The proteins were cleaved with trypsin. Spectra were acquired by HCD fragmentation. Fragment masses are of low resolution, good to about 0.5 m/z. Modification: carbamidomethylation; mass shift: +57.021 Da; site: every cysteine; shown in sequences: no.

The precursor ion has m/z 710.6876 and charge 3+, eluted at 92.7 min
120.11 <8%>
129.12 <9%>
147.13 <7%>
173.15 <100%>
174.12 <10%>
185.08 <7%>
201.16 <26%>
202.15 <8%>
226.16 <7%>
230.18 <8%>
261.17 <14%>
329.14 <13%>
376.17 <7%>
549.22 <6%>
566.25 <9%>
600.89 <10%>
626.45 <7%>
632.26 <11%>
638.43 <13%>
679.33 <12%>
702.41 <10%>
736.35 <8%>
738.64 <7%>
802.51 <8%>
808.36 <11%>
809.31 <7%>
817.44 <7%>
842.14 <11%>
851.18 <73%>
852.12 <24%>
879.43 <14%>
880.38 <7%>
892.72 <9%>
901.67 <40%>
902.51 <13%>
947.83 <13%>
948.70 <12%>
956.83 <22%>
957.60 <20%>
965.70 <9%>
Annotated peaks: 147.13: y1 +K, 261.17: y2 +N, 376.17: y3 +D, 566.25: y4 +W[Trp->Kynurenin], 679.33: y5 +L, 808.36: y6 +E, 738.64: y13++, 802.51: y14++ +Q, 851.18: y15++ +P, 901.67: y16++ +T, 965.70: y17++ +Q, 201.16: b2 +SI, 329.14: b3 +Q, 129.12: y1-H2O, 549.22: y4-NH3, 842.14: y15-H2O++, 173.15: a2, 879.43: y7 or b8, 809.31: y6 M+1
Likeliest peptide: SIQTPQSHGTLTAELW[Trp->Kynurenin]DNK (90%)
Modifications: oxidation to kynurenine on W16; Formula: C91H144N26O33; Calculated monoisotopic mass: 2129.0389 Da; Share of listed intensity explained: 62%; Neutral mass: 2129.041 Da; Order not fixed by the main ion series: S1-I2, S7-A13